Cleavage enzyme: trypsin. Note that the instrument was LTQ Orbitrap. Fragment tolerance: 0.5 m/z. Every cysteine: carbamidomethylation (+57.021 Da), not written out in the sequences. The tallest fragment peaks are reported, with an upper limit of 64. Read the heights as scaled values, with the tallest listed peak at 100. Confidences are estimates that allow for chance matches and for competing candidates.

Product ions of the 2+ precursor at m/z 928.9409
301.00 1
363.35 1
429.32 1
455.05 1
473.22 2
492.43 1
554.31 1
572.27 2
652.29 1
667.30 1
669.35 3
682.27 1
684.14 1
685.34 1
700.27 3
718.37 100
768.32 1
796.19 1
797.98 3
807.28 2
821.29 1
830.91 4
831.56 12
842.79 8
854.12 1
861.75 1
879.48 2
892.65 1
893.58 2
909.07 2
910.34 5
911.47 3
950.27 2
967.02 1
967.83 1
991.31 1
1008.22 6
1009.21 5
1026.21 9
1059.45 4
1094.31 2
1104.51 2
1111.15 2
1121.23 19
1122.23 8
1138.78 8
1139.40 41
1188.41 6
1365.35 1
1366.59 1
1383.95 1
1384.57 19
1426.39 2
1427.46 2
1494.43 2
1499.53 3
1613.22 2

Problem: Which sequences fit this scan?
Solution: TAANDPVEEVIPEETDK, very high, 99%

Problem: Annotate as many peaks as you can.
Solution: b7+ 669.35, y6-H2O+ 700.27, y6+ 718.37, y14++ 807.28, y7+ 831.56, y15++ 842.79, b9-NH3+ 910.34, b9-NH3+ iso1 911.47, b10-H2O+ 1008.22, b10+ 1026.21, y9+ 1059.45, b11-H2O+ 1121.23, b11-H2O+ iso1 1122.23, b11+ 1139.40, y10+ 1188.41, y12+ 1384.57, y13+ 1499.53